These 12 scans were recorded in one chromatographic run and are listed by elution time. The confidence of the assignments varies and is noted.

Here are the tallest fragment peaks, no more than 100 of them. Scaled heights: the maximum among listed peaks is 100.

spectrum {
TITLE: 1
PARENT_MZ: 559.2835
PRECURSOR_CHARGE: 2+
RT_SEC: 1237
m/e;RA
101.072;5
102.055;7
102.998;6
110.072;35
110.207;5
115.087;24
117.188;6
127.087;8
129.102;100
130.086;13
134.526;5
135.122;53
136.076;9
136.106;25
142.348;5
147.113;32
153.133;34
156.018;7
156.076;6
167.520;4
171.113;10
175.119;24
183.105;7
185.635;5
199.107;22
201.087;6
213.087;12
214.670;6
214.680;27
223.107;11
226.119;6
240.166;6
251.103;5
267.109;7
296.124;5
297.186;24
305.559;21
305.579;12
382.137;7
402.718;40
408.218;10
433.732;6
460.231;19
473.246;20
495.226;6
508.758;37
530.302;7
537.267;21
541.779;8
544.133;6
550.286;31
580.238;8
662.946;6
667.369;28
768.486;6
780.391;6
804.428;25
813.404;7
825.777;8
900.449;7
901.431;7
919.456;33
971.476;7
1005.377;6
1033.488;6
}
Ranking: {"TPDHEIQGSK(+6.02)": "very high, 99%"}
Modifications: a heavy SILAC label on K10
Calculated mass: 1116.5507 Da
Share of listed intensity explained: 46%
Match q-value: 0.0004
From protein: Myotilin (Myot, Q9JIF9)
Location: 144-153
Fragment annotation: 101.072: Imm-Q; 102.055: Imm-E; 110.072: Imm-H; 135.122: y1-H2O; 136.106: y1-NH3; 153.133: y1; 171.113: a2; 199.107: b2; 213.087: PD internal; 240.166: y2; 267.109: HE internal; 296.124: b3-H2O; 297.186: y3; 382.137: DHE internal; 402.718: y7^2+; 408.218: y4-NH3; 460.231: y8^2+; 508.758: y9^2+; 580.238: b5; 667.369: y6; 804.428: y7; 919.456: y8

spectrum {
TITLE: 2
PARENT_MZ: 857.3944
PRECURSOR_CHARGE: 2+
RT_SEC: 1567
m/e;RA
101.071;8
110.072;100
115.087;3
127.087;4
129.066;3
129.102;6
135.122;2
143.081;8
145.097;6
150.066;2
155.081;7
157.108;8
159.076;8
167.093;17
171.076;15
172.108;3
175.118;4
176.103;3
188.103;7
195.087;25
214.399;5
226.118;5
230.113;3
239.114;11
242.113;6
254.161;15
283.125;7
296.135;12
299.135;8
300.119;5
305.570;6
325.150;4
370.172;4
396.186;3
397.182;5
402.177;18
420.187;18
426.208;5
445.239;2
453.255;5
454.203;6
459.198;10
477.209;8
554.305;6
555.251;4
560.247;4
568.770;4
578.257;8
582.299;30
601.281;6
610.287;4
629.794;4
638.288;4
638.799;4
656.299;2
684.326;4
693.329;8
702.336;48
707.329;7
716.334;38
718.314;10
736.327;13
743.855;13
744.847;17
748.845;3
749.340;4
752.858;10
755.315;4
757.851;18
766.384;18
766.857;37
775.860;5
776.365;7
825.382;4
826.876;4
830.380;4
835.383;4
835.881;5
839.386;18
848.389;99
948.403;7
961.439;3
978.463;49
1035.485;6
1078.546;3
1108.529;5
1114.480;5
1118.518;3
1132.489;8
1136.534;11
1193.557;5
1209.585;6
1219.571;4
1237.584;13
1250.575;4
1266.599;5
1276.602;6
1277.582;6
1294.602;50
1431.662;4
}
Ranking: {"RPGAAEPSPDGTTGHTY": "very high, 99%"}
Modifications: none
Calculated mass: 1712.7754 Da
Share of listed intensity explained: 72%
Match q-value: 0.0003
From protein: Fibronectin (Fn1, P11276)
Location: 2425-2441
Fragment annotation: 101.071: GA-CO internal; 110.072: Imm-H; 115.087: AA-CO internal; 127.087: PG-CO internal; 129.066: GA internal; 143.081: AA internal; 155.081: PG internal; 159.076: GT internal; 167.093: GH-CO internal; 195.087: GH internal; 226.118: PGA internal; 239.114: HT internal; 254.161: b2; 283.125: y2; 296.135: TGH internal; 300.119: SPD internal; 397.182: TTGH internal; 402.177: y3-H2O; 420.187: y3; 453.255: b5; 459.198: y4-H2O; 477.209: y4; 554.305: a6; 560.247: y5-H2O; 568.770: b12^2+; 578.257: y5; 582.299: b6; 610.287: b13-H2O^2+; 638.799: b14-H2O^2+; 707.329: b15-H2O^2+; 716.334: b15^2+; 718.314: y7-H2O; 736.327: y7; 757.851: b16-H2O^2+; 766.384: b8; 766.857: b16^2+; 848.389: parent-H2O^2+; 948.403: y9; 961.439: b10-NH3; 978.463: b10; 1035.485: b11; 1114.480: y11-H2O; 1118.518: b12-H2O; 1132.489: y11; 1136.534: b12; 1209.585: a13; 1219.571: b13-H2O; 1237.584: b13; 1266.599: a14; 1276.602: b14-H2O; 1277.582: b14-NH3; 1294.602: b14; 1431.662: b15

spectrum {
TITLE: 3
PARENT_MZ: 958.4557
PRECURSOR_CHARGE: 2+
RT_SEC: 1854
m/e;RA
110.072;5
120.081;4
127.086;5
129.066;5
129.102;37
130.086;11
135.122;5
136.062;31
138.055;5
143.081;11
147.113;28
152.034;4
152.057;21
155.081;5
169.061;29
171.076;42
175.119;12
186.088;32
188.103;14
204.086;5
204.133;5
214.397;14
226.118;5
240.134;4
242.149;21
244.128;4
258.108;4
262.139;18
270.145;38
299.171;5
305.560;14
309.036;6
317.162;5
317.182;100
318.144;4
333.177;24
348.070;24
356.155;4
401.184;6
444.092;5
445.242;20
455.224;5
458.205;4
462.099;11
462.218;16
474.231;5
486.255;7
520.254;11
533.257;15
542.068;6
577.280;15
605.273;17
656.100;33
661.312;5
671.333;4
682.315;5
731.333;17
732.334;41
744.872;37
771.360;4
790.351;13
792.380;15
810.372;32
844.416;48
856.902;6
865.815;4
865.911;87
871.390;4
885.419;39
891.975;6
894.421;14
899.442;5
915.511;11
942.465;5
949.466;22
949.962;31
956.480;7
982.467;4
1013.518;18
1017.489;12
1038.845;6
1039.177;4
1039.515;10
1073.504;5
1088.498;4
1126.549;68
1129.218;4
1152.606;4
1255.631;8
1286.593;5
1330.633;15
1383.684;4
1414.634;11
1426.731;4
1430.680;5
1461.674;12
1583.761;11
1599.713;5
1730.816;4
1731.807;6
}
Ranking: {"GQP(+15.99)GVMGFP(+15.99)GPKGNDGAP(+15.99)GK": "moderate, 75%"}
Fragment annotation: 120.081: Imm-F; 129.102: y1-H2O; 130.086: y1-NH3; 147.113: y1; 169.061: b2-NH3; 186.088: b2; 204.133: y2; 270.145: P(+15.99)GV internal; 299.171: y3-H2O; 317.182: y3; 318.144: GFP(+15.99) internal; 356.155: b4; 401.184: P(+15.99)GVM internal; 445.242: y5; 455.224: b5; 458.205: P(+15.99)GVMG internal; 605.273: P(+15.99)GVMGF internal; 731.333: y8; 790.351: b8; 856.902: b18^2+; 865.911: y18^2+; 956.480: y10; 1013.518: y11; 1126.549: y12; 1330.633: y14; 1461.674: y15; 1599.713: b17; 1730.816: y18; 1731.807: y18 isotope

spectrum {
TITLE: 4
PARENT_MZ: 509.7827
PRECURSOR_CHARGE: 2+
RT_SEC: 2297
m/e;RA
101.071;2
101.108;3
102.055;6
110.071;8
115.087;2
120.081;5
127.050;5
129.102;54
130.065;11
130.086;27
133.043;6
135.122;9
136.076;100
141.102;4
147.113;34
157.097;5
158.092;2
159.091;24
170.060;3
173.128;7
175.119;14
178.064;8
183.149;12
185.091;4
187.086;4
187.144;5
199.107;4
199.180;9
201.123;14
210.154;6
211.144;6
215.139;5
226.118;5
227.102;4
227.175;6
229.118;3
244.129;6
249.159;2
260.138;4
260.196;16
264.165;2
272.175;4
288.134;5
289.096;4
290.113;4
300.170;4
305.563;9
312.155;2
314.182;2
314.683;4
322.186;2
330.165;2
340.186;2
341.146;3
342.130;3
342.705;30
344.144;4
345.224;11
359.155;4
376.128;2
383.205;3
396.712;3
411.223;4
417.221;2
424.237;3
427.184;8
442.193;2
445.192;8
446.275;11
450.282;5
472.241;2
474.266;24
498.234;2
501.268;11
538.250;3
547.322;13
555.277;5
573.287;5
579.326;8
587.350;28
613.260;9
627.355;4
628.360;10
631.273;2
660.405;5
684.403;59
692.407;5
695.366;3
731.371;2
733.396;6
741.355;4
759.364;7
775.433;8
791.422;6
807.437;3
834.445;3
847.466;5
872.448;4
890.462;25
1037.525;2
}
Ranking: {"KDDLTWLK": "very high, 99%"}
Modifications: none
Calculated mass: 1017.5495 Da
Share of listed intensity explained: 34%
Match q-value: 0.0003
From protein: Nebulin (Neb, A0A571BF58)
Location: 5569-5576
Fragment annotation: 101.108: a1; 129.102: y1-H2O; 130.086: y1-NH3; 147.113: y1; 159.091: Imm-W; 226.118: b2-H2O; 227.102: b2-NH3; 244.129: b2; 260.196: y2; 312.155: DLT-H2O internal; 330.165: DLT internal; 341.146: b3-H2O; 342.130: b3-NH3; 344.144: DDL internal; 359.155: b3; 445.192: DDLT internal; 446.275: y3; 472.241: b4; 501.268: parent-NH3^2+; 547.322: y4; 555.277: b5-H2O; 573.287: b5; 660.405: y5; 731.371: a6; 741.355: b6-H2O; 759.364: b6; 775.433: y6; 872.448: b7; 890.462: y7

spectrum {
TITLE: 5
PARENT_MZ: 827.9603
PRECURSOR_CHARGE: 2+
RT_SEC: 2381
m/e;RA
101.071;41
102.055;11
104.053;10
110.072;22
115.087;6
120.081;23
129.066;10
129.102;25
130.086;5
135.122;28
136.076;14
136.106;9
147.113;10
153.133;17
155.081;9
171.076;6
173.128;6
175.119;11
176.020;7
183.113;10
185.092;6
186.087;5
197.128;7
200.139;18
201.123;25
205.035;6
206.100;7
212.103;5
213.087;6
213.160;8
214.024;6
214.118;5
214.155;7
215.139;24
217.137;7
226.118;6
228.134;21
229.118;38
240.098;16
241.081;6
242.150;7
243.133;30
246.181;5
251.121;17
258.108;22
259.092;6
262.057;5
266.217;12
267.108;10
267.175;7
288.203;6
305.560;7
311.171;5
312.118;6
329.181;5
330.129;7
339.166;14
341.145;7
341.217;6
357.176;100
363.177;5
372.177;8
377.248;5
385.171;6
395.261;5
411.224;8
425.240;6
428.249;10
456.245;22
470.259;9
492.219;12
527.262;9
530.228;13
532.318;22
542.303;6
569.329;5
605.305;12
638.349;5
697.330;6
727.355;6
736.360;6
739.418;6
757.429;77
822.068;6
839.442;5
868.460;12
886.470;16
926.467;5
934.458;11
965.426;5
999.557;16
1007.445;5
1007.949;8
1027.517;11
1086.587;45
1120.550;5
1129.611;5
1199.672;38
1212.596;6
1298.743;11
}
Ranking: {"VEQVLSLEPQHELK(+6.02)": "very high, 99%"}
Modifications: a heavy SILAC label on K14
Calculated mass: 1653.9033 Da
Share of listed intensity explained: 64%
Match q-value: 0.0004
From protein: Vesicle-associated membrane protein-associated protein B (Vapb, Q9QY76)
Location: 4-17
Fragment annotation: 101.071: Imm-Q; 102.055: Imm-E; 110.072: Imm-H; 135.122: y1-H2O; 136.106: y1-NH3; 153.133: y1; 200.139: QV-CO internal; 201.123: a2; 213.160: VL internal; 215.139: LE-CO internal; 226.118: PQ internal; 228.134: QV internal; 229.118: b2; 240.098: EQ-H2O internal; 243.133: LE internal; 258.108: EQ internal; 266.217: y2; 267.108: HE internal; 329.181: a3; 339.166: b3-H2O; 341.217: QVL internal; 357.176: b3; 363.177: PQH internal; 377.248: y3-H2O; 395.261: y3; 428.249: a4; 456.245: b4; 470.259: EQVL internal; 492.219: EPQH internal; 532.318: y4; 569.329: b5; 605.305: PQHEL internal; 638.349: b6-H2O; 739.418: y6-H2O; 757.429: y6; 868.460: y7-H2O; 886.470: y7; 999.557: y8; 1086.587: y9; 1199.672: y10; 1298.743: y11

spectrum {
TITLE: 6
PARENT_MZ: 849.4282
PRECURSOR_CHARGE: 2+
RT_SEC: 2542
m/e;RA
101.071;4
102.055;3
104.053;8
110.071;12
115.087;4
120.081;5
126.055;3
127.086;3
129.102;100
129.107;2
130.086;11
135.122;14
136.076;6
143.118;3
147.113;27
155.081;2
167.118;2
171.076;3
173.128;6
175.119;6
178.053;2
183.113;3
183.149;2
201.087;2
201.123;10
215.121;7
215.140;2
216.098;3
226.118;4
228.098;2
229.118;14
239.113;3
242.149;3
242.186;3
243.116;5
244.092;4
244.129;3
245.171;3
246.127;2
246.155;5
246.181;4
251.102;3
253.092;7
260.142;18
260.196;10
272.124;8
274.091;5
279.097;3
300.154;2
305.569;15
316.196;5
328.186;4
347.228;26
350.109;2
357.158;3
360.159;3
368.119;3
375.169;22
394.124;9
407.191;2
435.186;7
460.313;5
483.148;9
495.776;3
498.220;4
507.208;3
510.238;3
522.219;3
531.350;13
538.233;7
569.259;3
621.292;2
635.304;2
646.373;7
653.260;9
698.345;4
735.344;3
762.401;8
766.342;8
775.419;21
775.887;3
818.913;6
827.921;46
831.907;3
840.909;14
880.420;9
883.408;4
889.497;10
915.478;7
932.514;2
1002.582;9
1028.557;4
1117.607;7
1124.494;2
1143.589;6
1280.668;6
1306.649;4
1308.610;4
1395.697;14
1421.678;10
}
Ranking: {"MKDYDLR(+0.98)EDAISIK": "high, 90%"}
Modifications: citrullination on R7
Calculated mass: 1696.8342 Da
Share of listed intensity explained: 51%
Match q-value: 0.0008
From protein: Nebulin (Neb, A0A571BF58)
Location: 3977-3990
Fragment annotation: 102.055: Imm-E; 104.053: Imm-M; 129.102: y1-H2O; 130.086: y1-NH3; 136.076: Imm-Y; 147.113: y1; 242.186: y2-H2O; 243.116: b2-NH3; 260.142: b2; 260.196: y2; 300.154: DAI internal; 347.228: y3; 357.158: b3-H2O; 375.169: b3; 394.124: DYD internal; 407.191: KDY internal; 460.313: y4; 507.208: DYDL internal; 510.238: a4; 522.219: KDYD internal; 531.350: y5; 538.233: b4; 646.373: y6; 653.260: b5; 766.342: b6; 775.419: y7; 840.909: parent-NH3^2+; 915.478: y8-NH3; 1028.557: y9-NH3; 1143.589: y10-NH3; 1306.649: y11-NH3; 1421.678: y12-NH3

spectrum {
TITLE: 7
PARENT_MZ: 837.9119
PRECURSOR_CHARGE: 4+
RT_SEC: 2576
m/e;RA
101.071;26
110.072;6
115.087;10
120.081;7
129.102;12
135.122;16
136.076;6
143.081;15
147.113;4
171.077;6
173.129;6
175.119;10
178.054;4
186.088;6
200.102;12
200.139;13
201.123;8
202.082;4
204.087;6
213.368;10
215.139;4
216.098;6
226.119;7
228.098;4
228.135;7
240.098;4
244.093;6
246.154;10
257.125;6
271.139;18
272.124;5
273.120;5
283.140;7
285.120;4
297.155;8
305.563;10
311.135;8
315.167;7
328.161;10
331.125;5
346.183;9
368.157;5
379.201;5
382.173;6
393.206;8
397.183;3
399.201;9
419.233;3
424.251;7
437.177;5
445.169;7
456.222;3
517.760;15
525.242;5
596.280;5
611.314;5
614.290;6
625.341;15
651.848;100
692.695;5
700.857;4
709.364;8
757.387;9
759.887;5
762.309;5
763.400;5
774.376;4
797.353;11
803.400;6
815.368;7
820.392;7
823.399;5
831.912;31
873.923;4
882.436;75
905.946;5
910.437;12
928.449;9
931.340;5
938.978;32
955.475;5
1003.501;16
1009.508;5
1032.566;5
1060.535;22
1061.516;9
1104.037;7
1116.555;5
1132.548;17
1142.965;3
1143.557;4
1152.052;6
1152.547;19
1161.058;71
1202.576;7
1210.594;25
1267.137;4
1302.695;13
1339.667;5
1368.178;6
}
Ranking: {"AAQGAGSAGGSLVGGSNEITGSTN(+0.98)FRELPGKEGNR via the M+1 peak": "high, 90%"}
Modifications: deamidation on N24
Calculated mass: 3346.6138 Da
Share of listed intensity explained: 69%
From protein: Matrix extracellular phosphoglycoprotein (Mepe, Q8K4L6)
Location: 257-291
Fragment annotation: 101.071: Imm-Q; 115.087: a2; 120.081: Imm-F; 143.081: b2; 173.129: SL-CO internal; 175.119: y1; 186.088: QG internal; 200.102: AQ internal; 201.123: SL internal; 202.082: SN internal; 215.139: IT internal; 216.098: AGS internal; 244.093: NE internal; 257.125: AQG internal; 271.139: b3; 273.120: GAGS internal; 297.155: GKE-H2O internal; 311.135: b4-NH3; 315.167: GKE internal; 328.161: b4; 331.125: SNE internal; 346.183: y3; 379.201: y7^2+; 382.173: b5-NH3; 399.201: b5; 456.222: b6; 525.242: b7-H2O; 596.280: b8-H2O; 614.290: b8; 651.848: y11^2+; 709.364: y12^2+; 759.887: y13^2+; 774.376: y22^3+; 797.353: b11-H2O; 803.400: y14^2+; 815.368: b11; 823.399: y15-NH3^2+; 831.912: y15^2+; 873.923: y16-NH3^2+; 882.436: y16^2+; 910.437: b12-H2O; 928.449: b12; 938.978: y17^2+; 1003.501: y18^2+; 1009.508: b13-H2O; 1104.037: y20^2+; 1132.548: y21^2+; 1152.052: y22-H2O^2+; 1152.547: y22-NH3^2+; 1161.058: y22^2+; 1210.594: y23^2+; 1267.137: y24^2+; 1302.695: y11

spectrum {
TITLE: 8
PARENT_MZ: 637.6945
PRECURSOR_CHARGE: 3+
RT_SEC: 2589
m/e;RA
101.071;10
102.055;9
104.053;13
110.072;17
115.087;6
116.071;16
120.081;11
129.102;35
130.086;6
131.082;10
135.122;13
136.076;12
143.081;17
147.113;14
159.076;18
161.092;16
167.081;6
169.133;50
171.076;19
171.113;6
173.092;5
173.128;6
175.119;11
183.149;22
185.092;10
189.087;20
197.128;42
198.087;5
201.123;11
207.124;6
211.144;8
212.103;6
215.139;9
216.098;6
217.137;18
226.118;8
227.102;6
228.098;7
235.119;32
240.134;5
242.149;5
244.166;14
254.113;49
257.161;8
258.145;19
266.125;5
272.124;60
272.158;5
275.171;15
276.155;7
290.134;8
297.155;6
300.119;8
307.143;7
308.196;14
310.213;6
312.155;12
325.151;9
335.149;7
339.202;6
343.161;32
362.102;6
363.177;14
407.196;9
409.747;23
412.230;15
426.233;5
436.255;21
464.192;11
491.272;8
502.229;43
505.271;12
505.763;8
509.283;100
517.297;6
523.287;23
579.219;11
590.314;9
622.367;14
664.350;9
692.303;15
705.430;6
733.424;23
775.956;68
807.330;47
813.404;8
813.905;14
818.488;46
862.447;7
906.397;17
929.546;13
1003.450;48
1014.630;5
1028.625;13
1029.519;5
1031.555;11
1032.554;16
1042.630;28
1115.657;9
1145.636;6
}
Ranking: {"STTAPPIQSPLPVIPHQK": "very high, 99%"}
Modifications: none
Calculated mass: 1910.0625 Da
Share of listed intensity explained: 42%
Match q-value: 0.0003
From protein: LIM domain-binding protein 3 (Ldb3, Q9JKS4)
Location: 90-107
Fragment annotation: 101.071: Imm-Q; 110.072: Imm-H; 129.102: y1-H2O; 130.086: y1-NH3; 147.113: y1; 161.092: a2; 171.076: b2-H2O; 189.087: b2; 257.161: y2-H2O; 258.145: y2-NH3; 272.124: b3-H2O; 275.171: y2; 290.134: b3; 308.196: PPI internal; 310.213: LPV internal; 339.202: PIQ internal; 343.161: b4-H2O; 363.177: PHQ internal; 409.747: y7^2+; 412.230: y3; 426.233: PIQS internal; 436.255: PPIQ internal; 491.272: y4-H2O; 509.283: y4; 523.287: PPIQS internal; 622.367: y5; 775.956: y14^2+; 818.488: y7; 1028.625: y9; 1115.657: y10

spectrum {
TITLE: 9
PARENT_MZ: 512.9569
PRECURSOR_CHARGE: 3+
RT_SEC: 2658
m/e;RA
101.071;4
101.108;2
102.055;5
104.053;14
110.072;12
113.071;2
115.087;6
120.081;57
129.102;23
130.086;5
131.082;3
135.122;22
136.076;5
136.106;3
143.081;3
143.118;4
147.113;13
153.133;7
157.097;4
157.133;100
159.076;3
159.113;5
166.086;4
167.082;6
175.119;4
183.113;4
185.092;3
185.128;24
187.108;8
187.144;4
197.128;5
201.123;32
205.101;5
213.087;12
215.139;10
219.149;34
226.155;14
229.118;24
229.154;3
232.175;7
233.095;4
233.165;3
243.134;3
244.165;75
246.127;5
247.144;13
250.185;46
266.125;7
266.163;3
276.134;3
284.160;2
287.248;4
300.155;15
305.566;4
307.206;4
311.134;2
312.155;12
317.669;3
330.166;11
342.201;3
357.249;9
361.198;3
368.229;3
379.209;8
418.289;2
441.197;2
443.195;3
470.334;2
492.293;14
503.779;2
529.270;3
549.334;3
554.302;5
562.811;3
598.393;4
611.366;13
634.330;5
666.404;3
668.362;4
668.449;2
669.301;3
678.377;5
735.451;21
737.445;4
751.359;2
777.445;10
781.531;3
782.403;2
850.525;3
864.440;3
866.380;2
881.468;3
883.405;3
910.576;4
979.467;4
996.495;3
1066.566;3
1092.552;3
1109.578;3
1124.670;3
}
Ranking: {"ALDLTMR(+0.98)HQILPK": "high, 90%"}
Modifications: citrullination on R7
Calculated mass: 1535.8494 Da
Share of listed intensity explained: 44%
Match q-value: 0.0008
From protein: Cytochrome b-c1 complex subunit 7 (Uqcrb, Q9D855)
Location: 66-78
Fragment annotation: 101.071: Imm-Q; 101.108: Imm-K; 104.053: Imm-M; 110.072: Imm-H; 129.102: y1-H2O; 130.086: y1-NH3; 147.113: y1; 157.133: a2; 185.128: b2; 226.155: y2-H2O; 244.165: y2; 300.155: b3; 312.155: DLT-H2O internal; 330.166: DLT internal; 342.201: LDL internal; 357.249: y3; 368.229: y6^2+; 379.209: HQI internal; 470.334: y4; 492.293: HQIL internal; 503.779: y8-NH3^2+; 554.302: y9-NH3^2+; 562.811: y9^2+; 598.393: y5; 668.362: y11-NH3^2+; 735.451: y6

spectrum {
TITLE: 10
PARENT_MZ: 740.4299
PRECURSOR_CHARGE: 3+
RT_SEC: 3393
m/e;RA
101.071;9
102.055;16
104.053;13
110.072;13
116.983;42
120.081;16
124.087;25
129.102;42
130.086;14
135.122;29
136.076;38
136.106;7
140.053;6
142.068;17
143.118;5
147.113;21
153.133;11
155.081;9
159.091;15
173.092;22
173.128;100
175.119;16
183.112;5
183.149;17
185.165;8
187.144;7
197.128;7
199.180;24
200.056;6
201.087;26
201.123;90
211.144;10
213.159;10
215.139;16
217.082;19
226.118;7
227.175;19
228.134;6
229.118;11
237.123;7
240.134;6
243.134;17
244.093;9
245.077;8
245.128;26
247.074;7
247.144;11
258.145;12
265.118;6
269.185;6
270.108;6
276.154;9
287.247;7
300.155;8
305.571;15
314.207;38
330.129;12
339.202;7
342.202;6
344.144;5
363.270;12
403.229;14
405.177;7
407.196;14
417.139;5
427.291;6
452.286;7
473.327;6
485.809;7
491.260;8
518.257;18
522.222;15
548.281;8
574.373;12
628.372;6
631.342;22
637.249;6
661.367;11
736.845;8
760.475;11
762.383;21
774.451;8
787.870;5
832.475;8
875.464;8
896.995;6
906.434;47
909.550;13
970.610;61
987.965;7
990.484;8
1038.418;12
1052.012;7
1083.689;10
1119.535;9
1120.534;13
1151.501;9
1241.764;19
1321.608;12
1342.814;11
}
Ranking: {"SIILEGTYTGTLPISVTWK(+6.02)K(+6.02)": "very high, 99%"}
Modifications: a heavy SILAC label on K19 and a heavy SILAC label on K20
Calculated mass: 2218.2652 Da
Share of listed intensity explained: 35%
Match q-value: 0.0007
From protein: Titin (Ttn, A2ASS6)
Location: 6890-6909
Fragment annotation: 102.055: Imm-E; 135.122: y1-H2O; 136.076: Imm-Y; 136.106: y1-NH3; 153.133: y1; 159.091: Imm-W; 173.128: a2; 183.112: b2-H2O; 201.123: b2; 287.247: y2; 300.155: LEG internal; 314.207: b3; 427.291: b4; 473.327: y3; 485.809: y8^2+; 574.373: y4; 760.475: y6; 832.475: y15^2+; 896.995: y16^2+; 970.610: y8; 1083.689: y9; 1241.764: y11; 1342.814: y12

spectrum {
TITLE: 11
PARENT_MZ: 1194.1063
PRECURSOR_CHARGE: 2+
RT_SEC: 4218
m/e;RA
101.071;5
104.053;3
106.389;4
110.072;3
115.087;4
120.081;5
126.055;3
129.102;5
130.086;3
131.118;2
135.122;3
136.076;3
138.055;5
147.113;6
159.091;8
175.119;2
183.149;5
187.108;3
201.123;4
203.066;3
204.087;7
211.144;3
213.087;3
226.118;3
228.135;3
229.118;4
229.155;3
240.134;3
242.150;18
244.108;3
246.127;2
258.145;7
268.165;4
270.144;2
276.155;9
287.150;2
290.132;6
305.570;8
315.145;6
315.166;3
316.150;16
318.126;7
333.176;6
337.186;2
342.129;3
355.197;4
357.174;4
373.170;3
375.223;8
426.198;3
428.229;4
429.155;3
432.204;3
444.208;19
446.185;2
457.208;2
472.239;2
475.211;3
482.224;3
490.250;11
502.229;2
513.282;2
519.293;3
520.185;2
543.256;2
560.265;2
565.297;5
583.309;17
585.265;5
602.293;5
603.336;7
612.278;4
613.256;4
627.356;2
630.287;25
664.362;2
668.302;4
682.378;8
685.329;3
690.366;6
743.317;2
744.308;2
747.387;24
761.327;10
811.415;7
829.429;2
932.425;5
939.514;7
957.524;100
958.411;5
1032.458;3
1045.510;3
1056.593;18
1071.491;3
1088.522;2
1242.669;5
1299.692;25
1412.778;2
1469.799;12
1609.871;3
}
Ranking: {"SDLQWMRGIGWVPIGSLDVEK via the M+1 peak": "high, 90%"}
Modifications: none
Calculated mass: 2385.2151 Da
Share of listed intensity explained: 75%
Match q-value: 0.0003
From protein: Nebulin (Neb, A0A571BF58)
Location: 2895-2915
Fragment annotation: 101.071: Imm-Q; 104.053: Imm-M; 129.102: y1-H2O; 130.086: y1-NH3; 147.113: y1; 159.091: Imm-W; 183.149: PI-CO internal; 201.123: SL internal; 203.066: b2; 211.144: PI internal; 228.135: GIG internal; 229.118: DL internal; 242.150: LQ internal; 244.108: GW internal; 258.145: y2-H2O; 268.165: PIG internal; 276.155: y2; 287.150: QW-CO internal; 290.132: WM-CO internal; 315.145: QW internal; 316.150: b3; 318.126: WM internal; 355.197: PIGS internal; 357.174: DLQ internal; 373.170: GSLD internal; 375.223: y3; 426.198: b4-H2O; 428.229: LQW internal; 444.208: b4; 446.185: QWM internal; 472.239: y4-H2O; 490.250: y4; 543.256: DLQW internal; 583.309: PIGSLD internal; 602.293: a5; 603.336: y5; 612.278: b5-H2O; 613.256: b5-NH3; 630.287: b5; 690.366: y6; 743.317: b6-H2O; 744.308: b6-NH3; 747.387: y7; 761.327: b6; 811.415: b14-H2O^2+; 939.514: y9-H2O; 957.524: y9; 1056.593: y10; 1242.669: y11; 1299.692: y12; 1412.778: y13; 1469.799: y14

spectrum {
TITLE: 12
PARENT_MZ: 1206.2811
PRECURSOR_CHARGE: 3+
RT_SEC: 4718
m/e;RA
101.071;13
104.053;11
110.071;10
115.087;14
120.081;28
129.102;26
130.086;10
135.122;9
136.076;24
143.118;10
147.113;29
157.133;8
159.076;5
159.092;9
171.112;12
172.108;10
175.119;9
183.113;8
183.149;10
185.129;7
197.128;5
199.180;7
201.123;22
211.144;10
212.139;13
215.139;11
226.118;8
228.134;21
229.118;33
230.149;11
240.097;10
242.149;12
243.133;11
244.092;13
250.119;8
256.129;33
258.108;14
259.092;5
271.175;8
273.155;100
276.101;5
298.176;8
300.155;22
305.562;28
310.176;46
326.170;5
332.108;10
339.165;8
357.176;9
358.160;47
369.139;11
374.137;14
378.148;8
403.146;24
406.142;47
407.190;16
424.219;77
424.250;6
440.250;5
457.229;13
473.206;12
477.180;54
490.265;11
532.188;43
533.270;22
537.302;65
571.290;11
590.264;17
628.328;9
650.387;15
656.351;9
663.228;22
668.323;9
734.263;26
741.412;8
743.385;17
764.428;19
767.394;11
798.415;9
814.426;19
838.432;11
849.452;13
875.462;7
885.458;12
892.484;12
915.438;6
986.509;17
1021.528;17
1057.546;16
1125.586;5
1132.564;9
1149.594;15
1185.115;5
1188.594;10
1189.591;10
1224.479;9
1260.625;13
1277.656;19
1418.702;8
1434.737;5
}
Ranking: {"VEEVGRLAAGLAGSLEEQMAGLRQ(+0.98)QEQNIINYK via the M+1 peak": "low, 40%", "VEEVGRLAAGLAGSLEEQMAGLRQQ(+0.98)EQNIINYK via the M+1 peak": "very low, 30%", "VEEVGRLAAGLAGSLEEQMAGLRQQEQNIINYK via the M+2 peak": "very low, 15%"}
From protein: Alpha-actinin-3 (Actn3, O88990)
Location: 663-695
Fragment annotation for the leading candidate: 101.071: Imm-Q; 104.053: Imm-M; 129.102: y1-H2O; 130.086: y1-NH3; 136.076: Imm-Y; 147.113: y1; 201.123: a2; 229.118: b2; 242.149: AGL internal; 310.176: y2; 358.160: b3; 407.190: y3-NH3; 424.219: y3; 457.229: b4; 537.302: y4; 650.387: y5; 764.428: y6; 838.432: y14^2+; 875.462: y7-NH3; 892.484: y7; 1021.528: y8; 1132.564: y9-NH3; 1149.594: y9; 1260.625: y10-H2O; 1434.737: y11

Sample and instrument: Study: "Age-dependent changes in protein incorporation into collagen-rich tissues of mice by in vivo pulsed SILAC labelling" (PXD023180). Species of origin: Mus musculus. Male mice were fed a heavy-lysine SILAC diet for 3-week pulses at different ages (weaning to 7 weeks, with or without a 3-week light chase; 12–15 weeks; 42–45 weeks). The study measured new protein incorporation into cartilage, bone, skin and plasma to follow proteome turnover during skeletal growth and ageing. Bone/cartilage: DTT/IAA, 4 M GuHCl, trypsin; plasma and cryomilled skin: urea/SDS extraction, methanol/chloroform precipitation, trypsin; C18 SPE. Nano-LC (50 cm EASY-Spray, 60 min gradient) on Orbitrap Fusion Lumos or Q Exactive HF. Sample conditions: treatment: pulsed SILAC heavy lysine diet. Enzyme used for proteolysis: trypsin. For these spectra the fragmentation method was HCD.